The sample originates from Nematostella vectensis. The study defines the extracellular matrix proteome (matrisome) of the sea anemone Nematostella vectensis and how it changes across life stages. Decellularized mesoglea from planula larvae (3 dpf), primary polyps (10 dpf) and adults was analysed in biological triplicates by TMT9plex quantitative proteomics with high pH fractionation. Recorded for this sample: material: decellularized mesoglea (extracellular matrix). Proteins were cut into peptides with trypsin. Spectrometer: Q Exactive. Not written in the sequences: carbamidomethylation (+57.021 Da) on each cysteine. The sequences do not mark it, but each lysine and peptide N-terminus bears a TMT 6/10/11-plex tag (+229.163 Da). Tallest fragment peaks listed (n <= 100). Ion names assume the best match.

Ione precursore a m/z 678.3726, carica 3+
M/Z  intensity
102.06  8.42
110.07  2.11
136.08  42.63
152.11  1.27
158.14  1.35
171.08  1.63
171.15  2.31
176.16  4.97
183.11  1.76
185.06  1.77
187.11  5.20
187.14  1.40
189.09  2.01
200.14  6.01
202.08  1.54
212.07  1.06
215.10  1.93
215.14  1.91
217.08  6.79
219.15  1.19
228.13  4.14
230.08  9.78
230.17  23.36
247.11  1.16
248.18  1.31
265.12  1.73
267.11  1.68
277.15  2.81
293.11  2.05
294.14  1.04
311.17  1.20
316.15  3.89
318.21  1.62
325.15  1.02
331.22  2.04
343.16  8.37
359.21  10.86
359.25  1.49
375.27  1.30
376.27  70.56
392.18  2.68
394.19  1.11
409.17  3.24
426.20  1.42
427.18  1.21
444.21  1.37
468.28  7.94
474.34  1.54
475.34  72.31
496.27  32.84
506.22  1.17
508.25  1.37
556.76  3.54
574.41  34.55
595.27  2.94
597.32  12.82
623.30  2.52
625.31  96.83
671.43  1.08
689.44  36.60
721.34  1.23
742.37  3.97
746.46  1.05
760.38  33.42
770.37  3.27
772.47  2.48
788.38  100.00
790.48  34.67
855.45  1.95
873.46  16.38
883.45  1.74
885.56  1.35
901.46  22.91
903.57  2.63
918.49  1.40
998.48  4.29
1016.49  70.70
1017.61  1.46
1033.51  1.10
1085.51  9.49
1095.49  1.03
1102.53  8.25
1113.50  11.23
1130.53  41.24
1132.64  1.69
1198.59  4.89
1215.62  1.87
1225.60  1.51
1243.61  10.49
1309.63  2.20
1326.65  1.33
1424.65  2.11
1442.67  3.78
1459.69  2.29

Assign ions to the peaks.
376.27	y1
475.34	y2
574.41	y3
689.44	y4
790.48	y5
903.57	y6
1017.61	y7
1132.64	y8
359.21	b1
496.27	b2
625.31	b3
788.38	b4
901.46	b5
1016.49	b6
1130.53	b7
1243.61	b8
1459.69	b10
359.25	y1-NH3
671.43	y4-H2O
772.47	y5-H2O
885.56	y6-H2O
770.37	b4-H2O
883.45	b5-H2O
998.48	b6-H2O
1113.50	b7-NH3
556.76	b7-H2O²⁺
1225.60	b8-H2O
1326.65	b9-H2O
1442.67	b10-NH3
721.34	b10-H2O²⁺
331.22	a1
468.28	a2
597.32	a3
760.38	a4
873.46	a5
1102.53	a7
1215.62	a8
187.11	internal-DV-CO
187.14	internal-LT-CO
189.09	internal-TD-CO
200.14	internal-NL-CO
202.08	internal-DN-CO
215.10	internal-DV
215.14	internal-LT
217.08	internal-TD
228.13	internal-NL
230.08	internal-DN
265.12	internal-EY-CO
267.11	internal-HE
277.15	internal-YI
293.11	internal-EY
316.15	internal-TDV
343.16	internal-IDN
392.18	internal-YID
444.21	internal-DNLT
506.22	internal-YIDN
102.06	Imm-E
110.07	Imm-H
136.08	Imm-Y
230.17	whole tag

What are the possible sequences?
EHEYIDNLTDVVK
Estimated confidence: 99%

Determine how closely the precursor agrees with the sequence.
The calculated m/z is 678.3700, so the error is +3.8 ppm.

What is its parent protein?
Malic enzyme (NEMVEDRAFT_v1g173675, A7SRZ0), residues 359 to 371 (shared; other genes: 1).

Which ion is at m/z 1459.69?
The ion at m/z 1459.69 is b10, corresponding to the first 10 residues (EHEYIDNLTD), charge 1+.